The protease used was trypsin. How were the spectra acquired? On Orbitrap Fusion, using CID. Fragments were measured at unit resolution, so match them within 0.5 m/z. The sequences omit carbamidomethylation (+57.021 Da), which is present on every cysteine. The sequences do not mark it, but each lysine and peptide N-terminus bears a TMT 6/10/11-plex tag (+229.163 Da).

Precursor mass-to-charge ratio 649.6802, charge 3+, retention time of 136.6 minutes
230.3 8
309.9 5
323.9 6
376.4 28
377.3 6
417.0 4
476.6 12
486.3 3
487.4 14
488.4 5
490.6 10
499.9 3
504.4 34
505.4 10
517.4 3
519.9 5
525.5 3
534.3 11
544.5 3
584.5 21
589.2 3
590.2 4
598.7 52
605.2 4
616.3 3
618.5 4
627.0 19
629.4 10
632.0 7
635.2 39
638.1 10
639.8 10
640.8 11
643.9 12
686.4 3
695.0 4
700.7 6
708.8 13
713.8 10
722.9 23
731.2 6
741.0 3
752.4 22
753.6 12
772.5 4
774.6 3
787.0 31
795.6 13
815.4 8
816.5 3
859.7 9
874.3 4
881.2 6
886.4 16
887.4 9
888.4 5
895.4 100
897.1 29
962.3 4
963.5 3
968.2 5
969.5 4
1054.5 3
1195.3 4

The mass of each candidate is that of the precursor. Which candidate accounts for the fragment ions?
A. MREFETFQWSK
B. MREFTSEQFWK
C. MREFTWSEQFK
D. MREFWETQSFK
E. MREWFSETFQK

Answer: E (MREWFSETFQK). The b and y ion matches total 3 for A, 3 for B, 4 for C, 6 for D and 12 for E.

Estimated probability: 0.99
Assigned peaks: [(323.9, "b(3)^2"), (376.4, "y(1)"), (377.3, "y(1)+i"), (486.3, "y(2)-H2O"), (487.4, "y(2)-NH3"), (488.4, "y(2)-NH3+i"), (490.6, "b(5)^2"), (504.4, "y(2)"), (505.4, "y(2)+i"), (517.4, "b(2)"), (534.3, "b(6)^2"), (598.7, "b(7)^2"), (618.5, "a(3)"), (629.4, "b(3)-NH3"), (639.8, "b(8)-H2O^2"), (643.9, "precursor-H2O^3"), (752.4, "y(4)"), (753.6, "y(4)+i"), (815.4, "b(4)-NH3"), (816.5, "b(4)-NH3+i")]